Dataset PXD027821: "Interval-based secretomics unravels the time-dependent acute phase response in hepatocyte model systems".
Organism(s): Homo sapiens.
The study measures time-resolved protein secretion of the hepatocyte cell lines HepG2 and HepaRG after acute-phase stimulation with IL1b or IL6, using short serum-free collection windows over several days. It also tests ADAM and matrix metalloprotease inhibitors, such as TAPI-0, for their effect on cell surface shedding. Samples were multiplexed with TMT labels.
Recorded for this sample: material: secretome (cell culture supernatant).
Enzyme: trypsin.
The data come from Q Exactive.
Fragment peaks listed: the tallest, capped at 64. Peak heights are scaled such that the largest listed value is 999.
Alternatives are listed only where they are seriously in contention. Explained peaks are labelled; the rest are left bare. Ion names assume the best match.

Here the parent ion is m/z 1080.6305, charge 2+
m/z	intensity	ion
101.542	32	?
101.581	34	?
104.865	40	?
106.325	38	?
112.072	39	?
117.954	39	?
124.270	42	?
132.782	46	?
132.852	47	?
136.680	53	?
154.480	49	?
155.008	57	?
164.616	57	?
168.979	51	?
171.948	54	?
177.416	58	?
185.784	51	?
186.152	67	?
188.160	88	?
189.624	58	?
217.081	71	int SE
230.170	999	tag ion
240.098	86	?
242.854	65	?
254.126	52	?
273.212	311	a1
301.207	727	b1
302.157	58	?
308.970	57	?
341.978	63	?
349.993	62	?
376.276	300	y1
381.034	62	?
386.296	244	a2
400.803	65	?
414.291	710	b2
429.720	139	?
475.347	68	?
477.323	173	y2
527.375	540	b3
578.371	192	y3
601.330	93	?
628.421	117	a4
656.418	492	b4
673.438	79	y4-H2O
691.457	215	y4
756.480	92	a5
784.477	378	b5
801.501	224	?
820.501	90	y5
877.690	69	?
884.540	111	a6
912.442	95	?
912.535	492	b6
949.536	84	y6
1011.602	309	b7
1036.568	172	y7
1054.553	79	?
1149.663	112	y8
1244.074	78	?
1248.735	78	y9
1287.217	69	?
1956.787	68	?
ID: [+229.1629]-AILEQQVLSEELTTK[+229.1629] (99%)
Mods: a TMT 6/10/11-plex tag on the N-terminus and a TMT 6/10/11-plex tag on K15
Molecular formula: C90[13C]8H168N20[15N]2O31
Calculated monoisotopic mass: 2159.2455 Da
Cleavages seen: 14 of 14
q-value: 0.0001
Protein: Microtubule-actin cross-linking factor 1, isoforms 1/2/3/4/5 (MACF1, Q9UPN3)
Residues: 1463-1477
Species: Homo sapiens